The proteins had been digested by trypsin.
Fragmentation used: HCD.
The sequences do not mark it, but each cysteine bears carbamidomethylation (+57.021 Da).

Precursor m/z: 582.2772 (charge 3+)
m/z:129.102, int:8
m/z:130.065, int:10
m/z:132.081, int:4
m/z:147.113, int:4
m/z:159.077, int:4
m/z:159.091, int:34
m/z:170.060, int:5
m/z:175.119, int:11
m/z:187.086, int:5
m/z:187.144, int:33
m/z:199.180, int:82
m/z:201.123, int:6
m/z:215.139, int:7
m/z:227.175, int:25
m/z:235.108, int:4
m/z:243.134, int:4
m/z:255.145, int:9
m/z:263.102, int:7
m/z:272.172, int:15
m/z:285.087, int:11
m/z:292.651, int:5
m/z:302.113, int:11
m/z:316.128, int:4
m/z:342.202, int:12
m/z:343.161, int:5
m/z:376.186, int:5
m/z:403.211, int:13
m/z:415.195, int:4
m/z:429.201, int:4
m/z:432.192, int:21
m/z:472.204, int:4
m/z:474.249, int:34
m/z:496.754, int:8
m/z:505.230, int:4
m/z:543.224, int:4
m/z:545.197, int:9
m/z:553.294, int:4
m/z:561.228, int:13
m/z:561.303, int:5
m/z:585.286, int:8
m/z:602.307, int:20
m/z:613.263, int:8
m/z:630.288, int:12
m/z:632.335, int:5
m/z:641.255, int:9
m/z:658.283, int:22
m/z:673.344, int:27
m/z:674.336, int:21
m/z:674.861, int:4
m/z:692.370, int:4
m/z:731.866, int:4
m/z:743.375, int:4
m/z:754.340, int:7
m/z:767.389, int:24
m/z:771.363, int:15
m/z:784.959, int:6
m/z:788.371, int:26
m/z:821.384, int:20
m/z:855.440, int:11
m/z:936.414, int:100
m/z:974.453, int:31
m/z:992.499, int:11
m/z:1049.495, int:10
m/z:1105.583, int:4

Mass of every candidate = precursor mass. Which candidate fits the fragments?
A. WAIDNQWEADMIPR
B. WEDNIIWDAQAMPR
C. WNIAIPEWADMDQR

WEDNIIWDAQAMPR, candidate B.

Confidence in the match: 0.99
What each peak is: y1+ = 175.119, y2+ = 272.172, y3+ = 403.211, y4+ = 474.249, y5+ = 602.307, y6+ = 673.344, y7+ = 788.371, y8+ = 974.453, b2+ = 316.128, b4+ = 545.197, b5+ = 658.283, b6+ = 771.363, y2-NH3+ = 255.145, y5-NH3+ = 585.286, b5-NH3+ = 641.255, b6-NH3+ = 754.340, a5+ = 630.288, a6+ = 743.375, internal DNI = 343.161, internal IWD = 415.195, internal EDNI = 472.204, imm W = 159.091